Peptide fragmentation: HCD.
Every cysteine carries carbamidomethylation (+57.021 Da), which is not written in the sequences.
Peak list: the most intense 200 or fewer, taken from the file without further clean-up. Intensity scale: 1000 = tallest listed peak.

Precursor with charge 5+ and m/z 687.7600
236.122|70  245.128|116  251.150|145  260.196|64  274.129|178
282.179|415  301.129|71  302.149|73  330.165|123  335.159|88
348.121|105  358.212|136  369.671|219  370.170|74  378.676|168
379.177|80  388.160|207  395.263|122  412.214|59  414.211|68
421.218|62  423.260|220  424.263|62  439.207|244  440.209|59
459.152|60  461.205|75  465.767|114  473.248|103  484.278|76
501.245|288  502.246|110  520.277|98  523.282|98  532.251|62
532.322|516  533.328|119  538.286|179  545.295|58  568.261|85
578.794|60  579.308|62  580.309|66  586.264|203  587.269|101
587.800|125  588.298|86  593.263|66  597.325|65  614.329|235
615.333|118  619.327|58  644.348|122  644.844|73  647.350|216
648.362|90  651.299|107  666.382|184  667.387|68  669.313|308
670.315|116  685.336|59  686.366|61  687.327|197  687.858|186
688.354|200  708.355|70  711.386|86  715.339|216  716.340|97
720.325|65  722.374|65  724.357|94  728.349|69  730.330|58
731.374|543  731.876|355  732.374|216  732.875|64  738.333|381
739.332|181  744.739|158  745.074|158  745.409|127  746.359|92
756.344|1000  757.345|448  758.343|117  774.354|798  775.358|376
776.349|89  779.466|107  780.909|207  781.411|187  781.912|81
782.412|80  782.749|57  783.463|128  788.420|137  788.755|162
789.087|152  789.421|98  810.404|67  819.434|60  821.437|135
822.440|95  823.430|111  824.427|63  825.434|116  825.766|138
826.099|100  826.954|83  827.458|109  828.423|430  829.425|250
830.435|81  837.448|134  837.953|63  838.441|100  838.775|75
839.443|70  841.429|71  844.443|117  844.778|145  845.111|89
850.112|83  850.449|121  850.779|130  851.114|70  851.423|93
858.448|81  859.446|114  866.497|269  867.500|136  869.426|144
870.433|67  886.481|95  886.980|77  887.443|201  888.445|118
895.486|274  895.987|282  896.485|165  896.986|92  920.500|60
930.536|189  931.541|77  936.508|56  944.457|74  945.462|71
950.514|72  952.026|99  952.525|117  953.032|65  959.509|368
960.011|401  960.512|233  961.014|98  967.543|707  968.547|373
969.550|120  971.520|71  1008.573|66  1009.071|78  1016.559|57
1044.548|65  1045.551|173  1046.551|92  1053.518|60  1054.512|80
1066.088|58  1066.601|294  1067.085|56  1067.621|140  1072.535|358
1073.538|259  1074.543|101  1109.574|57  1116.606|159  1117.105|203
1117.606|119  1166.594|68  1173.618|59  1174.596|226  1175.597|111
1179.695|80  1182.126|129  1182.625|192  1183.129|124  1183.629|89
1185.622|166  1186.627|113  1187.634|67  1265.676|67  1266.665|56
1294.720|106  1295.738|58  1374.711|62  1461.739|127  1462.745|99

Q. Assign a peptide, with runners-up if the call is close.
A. {"HPGFFTSIGQMTDLIHTEKDLVTSLKDYIK": "near certain, 99%"}

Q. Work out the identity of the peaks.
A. 260.196 = y2, 423.260 = y3, 538.286 = y4, 666.382 = y5, 779.466 = y6, 866.497 = y7, 967.543 = y8, 484.278 = y8^2, 1066.601 = y9, 1179.695 = y10, 1294.720 = y11, 826.954 = y14^2, 895.486 = y15^2, 597.325 = y15^3, 952.026 = y16^2, 1008.573 = y17^2, 1066.088 = y18^2, 1116.606 = y19^2, 744.739 = y19^3, 1182.126 = y20^2, 788.420 = y20^3, 850.112 = y22^3, 439.207 = b4, 774.354 = b7, 887.443 = b8, 944.457 = b9, 520.277 = y4-H2O, 886.481 = y15-H2O^2, 1173.618 = y20-NH3^2, 274.129 = b3-H2O, 568.261 = b5-H2O, 669.313 = b6-H2O, 335.159 = b6-H2O^2, 756.344 = b7-H2O, 378.676 = b7-H2O^2, 869.426 = b8-H2O, 1054.512 = b10-H2O, 746.359 = a7, 859.446 = precursor^4, 251.150 = internal IH, 302.149 = internal PGF, 330.165 = internal TDL, 348.121 = internal MTD, 461.205 = internal MTDL, 379.177 = b7-H2O^2 M+1, 424.263 = y3 M+1, 440.209 = b4 M+1, 667.387 = y5 M+1, 670.315 = b6-H2O M+1, 745.074 = y19^3 M+1, 745.409 = y19^3 M+2, 757.345 = b7-H2O M+1, 758.343 = b7-H2O M+2, 775.358 = b7 M+1, 788.755 = y20^3 M+1, 789.087 = y20^3 M+2, 789.421 = y20^3 M+3, 827.458 = y14^2 M+1, 850.449 = y22^3 M+1, 850.779 = y22^3 M+2, 851.114 = y22^3 M+3, 867.500 = y7 M+1, 870.433 = b8-H2O M+1, 886.980 = y15-H2O^2 M+1, 888.445 = b8 M+1, 895.987 = y15^2 M+1, 896.485 = y15^2 M+2, 896.986 = y15^2 M+3, 945.462 = b9 M+1, 952.525 = y16^2 M+1, 953.032 = y16^2 M+2, 968.547 = y8 M+1, 969.550 = y8 M+2, 1009.071 = y17^2 M+1, 1117.105 = y19^2 M+1, 1117.606 = y19^2 M+2, 1182.625 = y20^2 M+1, 1183.129 = y20^2 M+2, 1183.629 = y20^2 M+3

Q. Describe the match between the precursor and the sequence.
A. The computed m/z is 687.7591; the error is therefore +1.3 ppm.

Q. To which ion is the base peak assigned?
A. m/z 756.344, ion b7-H2O, the first 7 residues (HPGFFTS), charge 1+ after loss of water.

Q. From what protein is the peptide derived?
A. Prolyl 4-hydroxylase subunit alpha-1 (P4HA1, P13674), residues 18 to 47.